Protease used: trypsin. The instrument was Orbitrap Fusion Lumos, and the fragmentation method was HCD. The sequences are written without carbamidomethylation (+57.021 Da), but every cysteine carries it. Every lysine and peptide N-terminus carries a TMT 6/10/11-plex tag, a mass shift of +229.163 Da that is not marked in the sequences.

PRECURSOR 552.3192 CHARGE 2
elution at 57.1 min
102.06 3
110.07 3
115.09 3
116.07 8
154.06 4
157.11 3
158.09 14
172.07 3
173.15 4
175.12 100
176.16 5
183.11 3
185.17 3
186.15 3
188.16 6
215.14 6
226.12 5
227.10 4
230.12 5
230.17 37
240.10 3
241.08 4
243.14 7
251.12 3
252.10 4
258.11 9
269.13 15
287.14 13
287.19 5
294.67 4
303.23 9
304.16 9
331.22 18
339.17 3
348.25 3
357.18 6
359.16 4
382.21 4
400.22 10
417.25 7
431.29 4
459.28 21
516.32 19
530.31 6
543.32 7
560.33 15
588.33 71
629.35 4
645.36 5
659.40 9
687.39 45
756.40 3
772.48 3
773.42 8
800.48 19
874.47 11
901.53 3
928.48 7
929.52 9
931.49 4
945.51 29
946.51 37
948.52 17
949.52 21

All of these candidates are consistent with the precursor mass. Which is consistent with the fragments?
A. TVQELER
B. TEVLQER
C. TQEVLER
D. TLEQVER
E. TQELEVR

Result: C, TQEVLER. Number of matched b and y ions: 8 for A, 6 for B, 12 for C, 6 for D and 8 for E.

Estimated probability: 0.99
Explained peaks:
175.12 → y1
304.16 → y2
417.25 → y3
516.32 → y4
645.36 → y5
773.42 → y6
331.22 → b1
459.28 → b2
588.33 → b3
687.39 → b4
800.48 → b5
929.52 → b6
157.11 → y1-18
158.09 → y1-17
287.14 → y2-17
400.22 → y3-17
756.40 → y6-17
303.23 → a1
431.29 → a2
560.33 → a3
659.40 → a4
772.48 → a5
901.53 → a6
543.32 → parent-18^2
215.14 → internal-LE-28
230.12 → internal-QE-28
240.10 → internal-QE-18
243.14 → internal-LE
258.11 → internal-QE
339.17 → internal-QEV-18
357.18 → internal-QEV
102.06 → immonium E
230.17 → whole tag